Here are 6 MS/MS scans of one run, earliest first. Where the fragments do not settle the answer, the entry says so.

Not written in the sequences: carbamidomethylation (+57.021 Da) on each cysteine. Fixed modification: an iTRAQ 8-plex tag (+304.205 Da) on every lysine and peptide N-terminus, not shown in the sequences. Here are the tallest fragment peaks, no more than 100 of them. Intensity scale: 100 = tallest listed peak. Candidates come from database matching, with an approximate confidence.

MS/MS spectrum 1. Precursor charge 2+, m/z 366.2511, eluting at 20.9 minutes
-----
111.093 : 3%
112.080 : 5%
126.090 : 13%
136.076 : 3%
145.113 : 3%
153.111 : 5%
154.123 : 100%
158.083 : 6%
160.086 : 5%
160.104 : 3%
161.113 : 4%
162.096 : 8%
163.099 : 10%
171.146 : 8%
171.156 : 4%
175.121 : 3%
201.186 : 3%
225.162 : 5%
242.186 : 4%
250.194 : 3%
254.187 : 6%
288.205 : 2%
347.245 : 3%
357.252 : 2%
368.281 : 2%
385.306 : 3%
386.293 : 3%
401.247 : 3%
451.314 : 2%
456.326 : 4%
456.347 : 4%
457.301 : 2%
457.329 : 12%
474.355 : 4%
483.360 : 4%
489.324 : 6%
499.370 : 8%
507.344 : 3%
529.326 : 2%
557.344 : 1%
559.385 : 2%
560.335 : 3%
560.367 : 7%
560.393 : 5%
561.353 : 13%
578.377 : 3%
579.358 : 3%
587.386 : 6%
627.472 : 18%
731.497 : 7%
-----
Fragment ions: nothing assigned
Likeliest peptide: no peptide assigned

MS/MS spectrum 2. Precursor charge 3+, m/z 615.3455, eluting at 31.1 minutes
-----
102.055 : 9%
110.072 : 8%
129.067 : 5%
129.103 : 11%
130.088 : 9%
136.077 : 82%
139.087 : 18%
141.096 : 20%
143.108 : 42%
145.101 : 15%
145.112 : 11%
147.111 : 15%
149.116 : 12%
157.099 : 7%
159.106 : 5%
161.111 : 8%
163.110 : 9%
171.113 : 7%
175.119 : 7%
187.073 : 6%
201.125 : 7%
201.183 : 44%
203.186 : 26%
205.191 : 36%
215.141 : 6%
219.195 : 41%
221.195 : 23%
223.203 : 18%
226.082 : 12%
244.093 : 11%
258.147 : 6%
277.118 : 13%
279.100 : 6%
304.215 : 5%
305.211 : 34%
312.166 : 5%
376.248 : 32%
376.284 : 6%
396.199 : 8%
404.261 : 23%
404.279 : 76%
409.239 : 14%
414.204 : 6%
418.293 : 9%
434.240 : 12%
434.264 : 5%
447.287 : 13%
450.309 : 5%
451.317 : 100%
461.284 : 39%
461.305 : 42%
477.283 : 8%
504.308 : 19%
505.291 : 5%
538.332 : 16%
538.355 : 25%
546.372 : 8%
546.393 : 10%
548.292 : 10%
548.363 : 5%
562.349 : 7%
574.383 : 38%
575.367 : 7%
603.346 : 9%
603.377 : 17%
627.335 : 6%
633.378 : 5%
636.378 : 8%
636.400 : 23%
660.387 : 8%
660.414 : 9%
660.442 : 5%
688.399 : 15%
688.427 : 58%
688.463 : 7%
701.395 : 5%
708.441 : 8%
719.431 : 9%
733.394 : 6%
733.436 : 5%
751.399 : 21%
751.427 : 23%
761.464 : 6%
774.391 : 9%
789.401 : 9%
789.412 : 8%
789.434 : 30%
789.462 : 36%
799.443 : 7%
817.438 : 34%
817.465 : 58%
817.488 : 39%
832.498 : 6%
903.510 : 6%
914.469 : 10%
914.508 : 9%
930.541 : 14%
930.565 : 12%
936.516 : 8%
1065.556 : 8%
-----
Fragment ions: imm. E at 102.06 | imm. Y at 136.08 | tag ion at 305.21 | b(1) at 376.25 | b(2) at 447.29 | y(1) at 451.32 | b(4) at 688.43 | b(5) at 817.47
Likeliest peptide: AAIQEYDNIAK (prob. 0.60) or something else (prob. 0.40)

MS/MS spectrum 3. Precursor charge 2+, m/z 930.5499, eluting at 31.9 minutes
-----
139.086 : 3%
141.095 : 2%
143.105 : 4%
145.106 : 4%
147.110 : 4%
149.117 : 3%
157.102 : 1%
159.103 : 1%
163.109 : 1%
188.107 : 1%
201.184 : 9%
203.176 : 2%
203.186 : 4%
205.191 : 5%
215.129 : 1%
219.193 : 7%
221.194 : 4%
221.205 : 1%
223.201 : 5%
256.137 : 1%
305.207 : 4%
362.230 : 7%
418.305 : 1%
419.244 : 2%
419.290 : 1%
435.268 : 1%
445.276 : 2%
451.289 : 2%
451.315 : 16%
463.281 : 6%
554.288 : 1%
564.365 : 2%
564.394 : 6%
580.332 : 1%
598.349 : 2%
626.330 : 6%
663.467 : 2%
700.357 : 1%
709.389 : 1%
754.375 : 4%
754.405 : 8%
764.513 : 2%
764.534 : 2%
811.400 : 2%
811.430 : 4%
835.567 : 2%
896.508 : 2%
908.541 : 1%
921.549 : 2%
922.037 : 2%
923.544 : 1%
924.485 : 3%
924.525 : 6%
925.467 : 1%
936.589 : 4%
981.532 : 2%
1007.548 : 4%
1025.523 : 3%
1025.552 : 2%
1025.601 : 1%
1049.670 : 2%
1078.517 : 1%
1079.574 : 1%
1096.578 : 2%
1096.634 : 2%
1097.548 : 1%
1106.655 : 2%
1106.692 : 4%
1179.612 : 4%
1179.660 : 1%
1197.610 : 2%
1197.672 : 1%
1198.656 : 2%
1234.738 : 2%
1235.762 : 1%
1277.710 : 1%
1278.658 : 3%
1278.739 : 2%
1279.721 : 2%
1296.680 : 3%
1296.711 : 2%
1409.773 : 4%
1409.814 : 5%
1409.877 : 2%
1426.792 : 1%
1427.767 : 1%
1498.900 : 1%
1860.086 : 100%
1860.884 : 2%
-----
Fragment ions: nothing assigned
Likeliest peptide: unidentified

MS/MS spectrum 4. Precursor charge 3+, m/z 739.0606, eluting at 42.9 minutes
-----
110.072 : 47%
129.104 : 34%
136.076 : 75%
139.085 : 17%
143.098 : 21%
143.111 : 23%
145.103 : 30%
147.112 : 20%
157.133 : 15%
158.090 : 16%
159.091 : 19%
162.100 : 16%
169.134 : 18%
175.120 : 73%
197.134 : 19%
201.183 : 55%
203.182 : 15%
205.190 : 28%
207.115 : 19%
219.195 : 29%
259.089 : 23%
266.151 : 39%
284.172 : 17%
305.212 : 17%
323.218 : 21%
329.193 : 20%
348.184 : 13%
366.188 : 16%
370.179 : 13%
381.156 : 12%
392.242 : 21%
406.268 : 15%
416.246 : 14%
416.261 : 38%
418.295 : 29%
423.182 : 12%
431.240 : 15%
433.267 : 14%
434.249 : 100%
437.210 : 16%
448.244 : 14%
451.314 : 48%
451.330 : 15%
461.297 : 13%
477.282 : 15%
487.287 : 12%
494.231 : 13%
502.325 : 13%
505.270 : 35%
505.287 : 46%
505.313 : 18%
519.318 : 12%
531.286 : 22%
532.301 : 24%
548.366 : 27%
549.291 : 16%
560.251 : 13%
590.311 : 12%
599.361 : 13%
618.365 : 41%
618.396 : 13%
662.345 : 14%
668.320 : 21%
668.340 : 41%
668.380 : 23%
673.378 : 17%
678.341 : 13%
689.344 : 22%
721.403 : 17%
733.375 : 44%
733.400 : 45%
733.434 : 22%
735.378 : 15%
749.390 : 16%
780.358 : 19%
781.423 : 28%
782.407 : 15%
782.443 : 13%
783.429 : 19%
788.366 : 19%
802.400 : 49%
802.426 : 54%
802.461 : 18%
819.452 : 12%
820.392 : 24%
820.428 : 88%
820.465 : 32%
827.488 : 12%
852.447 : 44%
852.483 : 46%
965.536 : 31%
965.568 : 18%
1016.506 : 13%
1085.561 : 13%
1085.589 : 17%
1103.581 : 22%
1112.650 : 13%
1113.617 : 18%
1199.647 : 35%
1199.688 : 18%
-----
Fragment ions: nothing assigned
Likeliest peptide: none found

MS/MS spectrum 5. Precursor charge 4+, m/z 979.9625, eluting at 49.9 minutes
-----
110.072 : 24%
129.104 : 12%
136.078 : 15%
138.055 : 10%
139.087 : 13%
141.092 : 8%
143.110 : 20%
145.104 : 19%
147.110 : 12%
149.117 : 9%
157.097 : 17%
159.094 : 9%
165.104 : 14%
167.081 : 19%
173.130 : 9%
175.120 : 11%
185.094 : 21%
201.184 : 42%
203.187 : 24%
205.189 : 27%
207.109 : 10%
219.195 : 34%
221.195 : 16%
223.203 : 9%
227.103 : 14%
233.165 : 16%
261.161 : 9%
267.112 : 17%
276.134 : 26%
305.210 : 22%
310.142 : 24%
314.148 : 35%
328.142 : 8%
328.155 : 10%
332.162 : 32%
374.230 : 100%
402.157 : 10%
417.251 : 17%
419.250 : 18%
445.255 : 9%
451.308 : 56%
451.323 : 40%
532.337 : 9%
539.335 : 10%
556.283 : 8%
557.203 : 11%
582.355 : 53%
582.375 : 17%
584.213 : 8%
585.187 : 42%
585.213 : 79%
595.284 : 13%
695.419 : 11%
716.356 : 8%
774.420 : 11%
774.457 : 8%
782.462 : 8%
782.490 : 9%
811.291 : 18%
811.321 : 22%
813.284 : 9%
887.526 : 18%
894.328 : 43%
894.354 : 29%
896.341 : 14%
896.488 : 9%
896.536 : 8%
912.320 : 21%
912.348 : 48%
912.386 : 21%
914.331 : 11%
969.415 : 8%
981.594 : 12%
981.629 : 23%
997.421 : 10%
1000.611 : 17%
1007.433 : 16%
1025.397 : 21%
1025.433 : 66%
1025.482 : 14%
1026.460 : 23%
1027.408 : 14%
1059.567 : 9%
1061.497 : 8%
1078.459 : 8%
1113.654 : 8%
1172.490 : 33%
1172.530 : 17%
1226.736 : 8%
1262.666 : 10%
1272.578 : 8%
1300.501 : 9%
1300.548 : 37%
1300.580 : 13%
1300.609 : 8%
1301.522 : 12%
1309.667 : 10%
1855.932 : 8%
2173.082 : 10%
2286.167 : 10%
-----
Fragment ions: nothing assigned
Likeliest peptide: unidentified

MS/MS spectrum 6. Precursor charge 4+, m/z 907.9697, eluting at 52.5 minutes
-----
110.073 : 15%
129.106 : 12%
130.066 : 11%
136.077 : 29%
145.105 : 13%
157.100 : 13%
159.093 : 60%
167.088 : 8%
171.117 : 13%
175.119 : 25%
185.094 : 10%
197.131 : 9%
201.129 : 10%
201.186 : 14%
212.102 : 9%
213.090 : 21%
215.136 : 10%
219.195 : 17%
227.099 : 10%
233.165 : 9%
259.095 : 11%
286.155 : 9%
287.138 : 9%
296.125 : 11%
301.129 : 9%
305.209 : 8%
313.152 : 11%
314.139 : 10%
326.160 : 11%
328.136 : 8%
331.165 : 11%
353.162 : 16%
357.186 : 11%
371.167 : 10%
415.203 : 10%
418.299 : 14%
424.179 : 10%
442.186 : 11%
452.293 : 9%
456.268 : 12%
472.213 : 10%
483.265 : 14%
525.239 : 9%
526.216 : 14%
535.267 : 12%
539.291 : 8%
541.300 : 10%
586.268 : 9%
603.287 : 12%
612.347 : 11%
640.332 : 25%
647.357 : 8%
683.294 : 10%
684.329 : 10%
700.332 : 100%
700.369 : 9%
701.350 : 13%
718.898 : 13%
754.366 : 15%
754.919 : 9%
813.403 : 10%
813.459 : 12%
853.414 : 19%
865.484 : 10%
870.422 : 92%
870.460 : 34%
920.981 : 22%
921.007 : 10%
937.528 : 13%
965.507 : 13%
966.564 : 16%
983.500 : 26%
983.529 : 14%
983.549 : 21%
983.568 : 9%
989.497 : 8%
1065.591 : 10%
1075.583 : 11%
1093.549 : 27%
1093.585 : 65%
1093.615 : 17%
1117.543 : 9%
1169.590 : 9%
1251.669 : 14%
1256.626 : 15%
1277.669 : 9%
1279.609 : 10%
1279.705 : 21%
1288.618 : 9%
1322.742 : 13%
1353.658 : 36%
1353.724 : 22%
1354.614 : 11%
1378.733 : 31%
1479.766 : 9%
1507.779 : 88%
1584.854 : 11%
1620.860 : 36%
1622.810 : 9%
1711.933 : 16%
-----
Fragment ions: imm. W at 159.09 | y(1) at 175.12 | y(2)-H2O at 286.16 | y(2)-NH3 at 287.14 | tag ion at 305.21 | y(3)-H2O at 357.19 | internal PSW at 371.17 | y(4)-NH3 at 472.21 | b(5)++ at 483.27 | y(5)-NH3 at 586.27 | y(5) at 603.29 | b(7)++ at 640.33 | y(6)-NH3 at 683.29 | y(6) at 700.33 | y(7) at 813.40 | y(8)-NH3 at 853.41 | y(8) at 870.46 | y(9)-H2O at 965.51 | y(9) at 983.53 | a(6) at 1065.59 | b(6)-H2O at 1075.58 | b(6) at 1093.59 | y(20)-NH3++ at 1117.54 | y(10) at 1169.59 | y(11) at 1256.63 | y(12) at 1353.66 | b(8) at 1378.73 | b(9) at 1507.78 | b(10) at 1620.86
Likeliest peptide: REEFVQWVELLPDTQTPSWLGLPNNAER (prob. 0.90)

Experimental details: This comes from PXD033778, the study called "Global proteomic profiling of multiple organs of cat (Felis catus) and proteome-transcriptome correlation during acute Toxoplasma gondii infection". The sample was obtained from Felis catus. Conditions of this sample: time: 7 days post-infection. Protein digestion was performed with trypsin. MS used: TripleTOF 5600.